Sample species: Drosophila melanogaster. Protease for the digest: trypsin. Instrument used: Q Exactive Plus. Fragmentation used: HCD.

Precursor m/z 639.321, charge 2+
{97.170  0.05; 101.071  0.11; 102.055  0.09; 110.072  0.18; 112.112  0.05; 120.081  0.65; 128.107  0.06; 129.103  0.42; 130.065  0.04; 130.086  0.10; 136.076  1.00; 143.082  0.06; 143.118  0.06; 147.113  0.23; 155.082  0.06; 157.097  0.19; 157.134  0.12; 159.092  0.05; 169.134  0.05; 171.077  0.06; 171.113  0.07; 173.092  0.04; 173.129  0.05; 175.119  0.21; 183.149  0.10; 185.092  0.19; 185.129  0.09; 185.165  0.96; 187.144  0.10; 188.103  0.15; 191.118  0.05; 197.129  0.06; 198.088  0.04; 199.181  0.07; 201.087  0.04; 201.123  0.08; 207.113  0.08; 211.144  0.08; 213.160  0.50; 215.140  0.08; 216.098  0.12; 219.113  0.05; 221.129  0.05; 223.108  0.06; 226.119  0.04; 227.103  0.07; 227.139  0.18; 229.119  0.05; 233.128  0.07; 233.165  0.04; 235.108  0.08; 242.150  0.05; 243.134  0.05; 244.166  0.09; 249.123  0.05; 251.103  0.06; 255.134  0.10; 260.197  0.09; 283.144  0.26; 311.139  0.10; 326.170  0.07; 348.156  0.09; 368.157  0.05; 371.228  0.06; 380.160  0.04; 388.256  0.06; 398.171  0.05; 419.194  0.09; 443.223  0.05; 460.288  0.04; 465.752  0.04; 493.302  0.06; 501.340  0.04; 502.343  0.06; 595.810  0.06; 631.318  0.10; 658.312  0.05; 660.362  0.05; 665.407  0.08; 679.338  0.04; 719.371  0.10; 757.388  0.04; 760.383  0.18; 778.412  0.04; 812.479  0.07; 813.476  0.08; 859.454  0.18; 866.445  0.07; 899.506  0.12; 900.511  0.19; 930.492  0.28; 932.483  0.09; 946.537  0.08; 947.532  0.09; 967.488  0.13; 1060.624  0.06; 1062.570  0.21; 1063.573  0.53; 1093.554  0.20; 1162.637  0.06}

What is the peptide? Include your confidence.
SPYAVC[+125.0477]MLIR
Match confidence: high, 99%
Next best: none in contention

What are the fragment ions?
  136.076 Y immonium
  157.097 a2
  175.119 y1
  185.092 b2
  348.156 b3
  419.194 b4
  465.752 y7(2+)
  595.810 y9(2+)
  760.383 y5
  859.454 y6
  930.492 y7
  1093.554 y8

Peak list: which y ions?
y1, y5, y6, y7, y8 and y9.

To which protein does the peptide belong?
Coatomer subunit gamma (gammaCOP, Q8I0G5), residues 230 to 239 (shared; other genes: 1).